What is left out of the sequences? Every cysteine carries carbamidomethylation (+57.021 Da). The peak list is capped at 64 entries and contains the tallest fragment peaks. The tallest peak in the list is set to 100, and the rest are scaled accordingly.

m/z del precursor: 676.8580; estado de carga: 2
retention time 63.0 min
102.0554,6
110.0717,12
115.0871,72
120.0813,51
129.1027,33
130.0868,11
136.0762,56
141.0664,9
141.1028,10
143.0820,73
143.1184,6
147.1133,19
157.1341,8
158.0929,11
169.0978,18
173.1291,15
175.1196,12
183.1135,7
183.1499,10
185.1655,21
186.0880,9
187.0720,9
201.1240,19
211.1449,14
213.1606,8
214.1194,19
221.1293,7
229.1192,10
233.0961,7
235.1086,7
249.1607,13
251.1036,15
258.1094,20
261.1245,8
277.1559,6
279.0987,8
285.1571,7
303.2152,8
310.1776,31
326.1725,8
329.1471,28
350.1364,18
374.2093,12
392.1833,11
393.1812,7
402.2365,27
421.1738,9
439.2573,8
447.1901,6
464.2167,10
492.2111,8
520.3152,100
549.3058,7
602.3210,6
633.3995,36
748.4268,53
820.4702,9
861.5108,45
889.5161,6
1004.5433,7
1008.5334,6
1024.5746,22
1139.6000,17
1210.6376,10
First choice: AAADYLDLPLYK, 0.99
Modified residues: none
Molecular formula: C64H97N13O19
Monoisotopic mass: 1351.7024 Da
Precursor mass error: -0.7 ppm
Bonds covered: 9 of 11
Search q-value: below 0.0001
Neutral mass: 1351.701 Da
Annotated peaks: 147.1133 -> y1+; 310.1776 -> y2+; 520.3152 -> y4+; 633.3995 -> y5+; 748.4268 -> y6+; 861.5108 -> y7+; 1024.5746 -> y8+; 1139.6000 -> y9+; 1210.6376 -> y10+; 143.0820 -> b2+; 214.1194 -> b3+; 329.1471 -> b4+; 492.2111 -> b5+; 129.1027 -> y1-H2O+; 130.0868 -> y1-NH3+; 115.0871 -> a2+; 464.2167 -> a5+; 183.1499 -> int(LP-CO); 187.0720 -> int(AD); 211.1449 -> int(LP); 229.1192 -> int(LD); 249.1607 -> int(YL-CO); 251.1036 -> int(DY-CO); 258.1094 -> int(AAD); 277.1559 -> int(YL); 279.0987 -> int(DY); 326.1725 -> int(DLP); 350.1364 -> int(ADY); 374.2093 -> int(PLY); 392.1833 -> int(DYL); 421.1738 -> int(AADY); 439.2573 -> int(LDLP); 136.0762 -> Imm-Y
Probable co-eluting peptide: VTFDGGILFPTGK (2+), giving 201.1240 -> b2+; 402.2365 -> y4+; 549.3058 -> y5+; 889.5161 -> y9+; 1004.5433 -> y10+

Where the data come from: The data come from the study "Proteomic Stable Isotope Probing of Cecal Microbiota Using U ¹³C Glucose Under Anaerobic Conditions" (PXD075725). Conditions of this sample: organism: mouse cecal microbiota; treatment: 100% U-13C glucose labelling; medium: deoxygenated M9 medium with 0.3 g/L sodium thioglycolate; setting: anaerobic incubation. Enzyme used for proteolysis: trypsin. Data were collected with HCD fragmentation on Orbitrap Fusion Lumos.